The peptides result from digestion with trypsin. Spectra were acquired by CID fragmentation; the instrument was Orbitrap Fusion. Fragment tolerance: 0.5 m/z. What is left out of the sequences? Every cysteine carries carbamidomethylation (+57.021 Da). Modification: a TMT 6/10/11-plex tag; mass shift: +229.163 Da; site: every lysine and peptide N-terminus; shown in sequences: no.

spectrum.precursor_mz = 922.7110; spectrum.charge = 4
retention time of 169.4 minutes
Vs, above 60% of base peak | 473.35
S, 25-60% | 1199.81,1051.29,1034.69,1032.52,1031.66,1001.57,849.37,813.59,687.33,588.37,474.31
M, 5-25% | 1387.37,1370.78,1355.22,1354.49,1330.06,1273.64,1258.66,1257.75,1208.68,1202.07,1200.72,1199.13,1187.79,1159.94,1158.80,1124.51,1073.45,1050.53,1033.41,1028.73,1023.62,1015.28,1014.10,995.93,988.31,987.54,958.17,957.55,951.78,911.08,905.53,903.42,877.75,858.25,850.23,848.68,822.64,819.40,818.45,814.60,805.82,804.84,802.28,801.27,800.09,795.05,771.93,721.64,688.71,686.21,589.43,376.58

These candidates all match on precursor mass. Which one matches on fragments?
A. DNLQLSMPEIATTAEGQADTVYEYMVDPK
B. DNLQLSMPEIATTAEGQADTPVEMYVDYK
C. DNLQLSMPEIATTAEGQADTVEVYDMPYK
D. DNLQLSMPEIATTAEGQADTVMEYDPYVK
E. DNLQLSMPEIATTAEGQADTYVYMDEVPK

The answer is DNLQLSMPEIATTAEGQADTVYEYMVDPK, option A. Matched b and y ions by option: 15 for A, 12 for B, 12 for C, 13 for D and 13 for E.

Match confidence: 0.99
Labelled peaks: 473.35 = y2, 588.37 = y3, 813.59 = b5, 1031.66 = b7, 474.31 = y2 isotope, 687.33 = y4, 1032.52 = b7 isotope, 1124.51 = y18^2, 1073.45 = y17^2, 721.64 = b11^2, 1050.53 = b18^2, 818.45 = y5, 1199.13 = b21-18^2, 1015.28 = b17^2, 814.60 = b5 isotope, 589.43 = y3 isotope, 1158.80 = b20^2, 1257.75 = b9, 858.25 = b14^2, 822.64 = b13^2, 1273.64 = y8, 987.54 = y15^2, 1258.66 = b9 isotope, 1014.10 = y16-18^2, 819.40 = y5 isotope, 1370.78 = b10, 795.05 = y11^2